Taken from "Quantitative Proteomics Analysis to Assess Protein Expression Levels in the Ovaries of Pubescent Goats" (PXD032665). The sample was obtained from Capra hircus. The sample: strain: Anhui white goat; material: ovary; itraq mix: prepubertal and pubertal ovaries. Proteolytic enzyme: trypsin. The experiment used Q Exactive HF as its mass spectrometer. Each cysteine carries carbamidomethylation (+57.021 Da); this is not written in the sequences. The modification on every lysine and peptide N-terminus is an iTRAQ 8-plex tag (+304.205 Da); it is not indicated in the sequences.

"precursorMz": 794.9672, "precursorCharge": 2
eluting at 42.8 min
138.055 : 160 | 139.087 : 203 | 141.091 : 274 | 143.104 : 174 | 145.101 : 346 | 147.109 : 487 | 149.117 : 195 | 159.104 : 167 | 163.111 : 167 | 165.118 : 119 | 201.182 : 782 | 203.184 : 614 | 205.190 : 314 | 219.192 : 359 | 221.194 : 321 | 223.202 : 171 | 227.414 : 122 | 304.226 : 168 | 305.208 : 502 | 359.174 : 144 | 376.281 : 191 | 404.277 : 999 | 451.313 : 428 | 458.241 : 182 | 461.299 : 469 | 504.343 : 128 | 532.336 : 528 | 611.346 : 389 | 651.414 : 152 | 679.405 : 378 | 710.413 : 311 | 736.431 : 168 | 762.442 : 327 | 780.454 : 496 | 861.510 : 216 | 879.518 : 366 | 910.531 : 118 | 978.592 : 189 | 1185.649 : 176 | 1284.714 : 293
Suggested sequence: VGAFTVVCK
How sure: almost certain
Monoisotopic mass: 1587.9268 Da; Cleavages seen: 8 of 8; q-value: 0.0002; Observed mass: 1587.920 Da; Residues whose order the peaks leave open: none
Peak labels:
138.055 : 160 ? | 139.087 : 203 ? | 141.091 : 274 ? | 143.104 : 174 ? | 145.101 : 346 ? | 147.109 : 487 ? | 149.117 : 195 ? | 159.104 : 167 ? | 163.111 : 167 ? | 165.118 : 119 ? | 201.182 : 782 ? | 203.184 : 614 ? | 205.190 : 314 ? | 219.192 : 359 ? | 221.194 : 321 ? | 223.202 : 171 ? | 227.414 : 122 ? | 304.226 : 168 ? | 305.208 : 502 tag ion | 359.174 : 144 internal VVC | 376.281 : 191 a1 | 404.277 : 999 b1 | 451.313 : 428 y1 | 458.241 : 182 ? | 461.299 : 469 b2 | 504.343 : 128 a3 | 532.336 : 528 b3 | 611.346 : 389 y2 | 651.414 : 152 ? | 679.405 : 378 b4 | 710.413 : 311 y3 | 736.431 : 168 ? | 762.442 : 327 b5-H2O | 780.454 : 496 b5 | 861.510 : 216 b6-H2O | 879.518 : 366 b6 | 910.531 : 118 y5 | 978.592 : 189 b7 | 1185.649 : 176 y8 | 1284.714 : 293 ?